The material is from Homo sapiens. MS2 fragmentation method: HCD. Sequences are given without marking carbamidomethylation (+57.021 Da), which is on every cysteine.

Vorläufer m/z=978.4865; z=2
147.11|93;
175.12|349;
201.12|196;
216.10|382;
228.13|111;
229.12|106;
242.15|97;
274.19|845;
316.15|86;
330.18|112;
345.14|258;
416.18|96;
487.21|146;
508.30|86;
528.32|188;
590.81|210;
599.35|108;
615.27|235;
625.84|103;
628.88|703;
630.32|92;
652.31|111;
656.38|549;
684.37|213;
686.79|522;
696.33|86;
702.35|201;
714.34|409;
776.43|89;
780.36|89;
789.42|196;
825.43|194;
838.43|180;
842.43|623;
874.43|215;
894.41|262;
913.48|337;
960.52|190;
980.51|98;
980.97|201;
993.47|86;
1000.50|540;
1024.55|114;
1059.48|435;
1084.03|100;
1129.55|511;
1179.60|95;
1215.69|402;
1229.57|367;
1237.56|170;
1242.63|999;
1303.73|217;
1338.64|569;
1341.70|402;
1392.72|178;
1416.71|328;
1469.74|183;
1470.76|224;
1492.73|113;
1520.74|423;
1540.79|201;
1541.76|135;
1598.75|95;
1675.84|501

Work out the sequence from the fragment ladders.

The precursor is at m/z 978.4865, its charge is 2+, and its neutral mass is 1954.958 Da.

y series read C-terminus first; origin at water plus a proton (19.018):
y1 175.12: +156.10 = R
y2 274.19: +99.07 = V
y ion 599.35: +325.16 = a stretch of undetermined residues
y ion 656.38: +57.03 = G
y ion 842.43: +186.05 = a mass that would fit A + D, or E + G
y ion 913.48: +71.05 = A
y ion 1000.50: +87.02 = S
y ion 1129.55: +129.05 = E
y ion 1242.63: +113.08 = L/I
y ion 1341.70: +99.07 = V
y ion 1540.79: +199.09 = a mass that would fit A + Q
Delta mass, final y ion to intact peptide (MH+): 415.18 = a stretch of undetermined residues

b series, reading in from the N-terminus, initial value a proton (1.007):
b2 216.10: +215.09 = a mass that would fit N + T, or Q + S
b3 345.14: +129.04 = E
b4 416.18: +71.04 = A
b5 487.21: +71.03 = A
b6 615.27: +128.06 = Q
b7 714.34: +99.07 = V

Partial sequence: [215.09 Da]EAAQVLESA[186.05 Da]G[325.16 Da]VR. Read L as L or I.

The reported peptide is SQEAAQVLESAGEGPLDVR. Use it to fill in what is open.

Gap 215.09 -> SQ (215.091)
Gap 186.05 -> GE (186.064)
Gap 325.16 -> PLD (325.164)
Calculated mass 1954.960 Da; observed 1954.958 Da.

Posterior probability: 99%
Fragment assignments: 175.12: y1; 274.19: y2; 599.35: y5; 656.38: y6; 842.43: y8; 913.48: y9; 1000.50: y10; 1129.55: y11; 1242.63: y12; 1341.70: y13; 1540.79: y15; 216.10: b2; 345.14: b3; 416.18: b4; 487.21: b5; 615.27: b6; 714.34: b7; 696.33: b7-18; 201.12: internal LD-28; 228.13: internal QV; 229.12: internal LD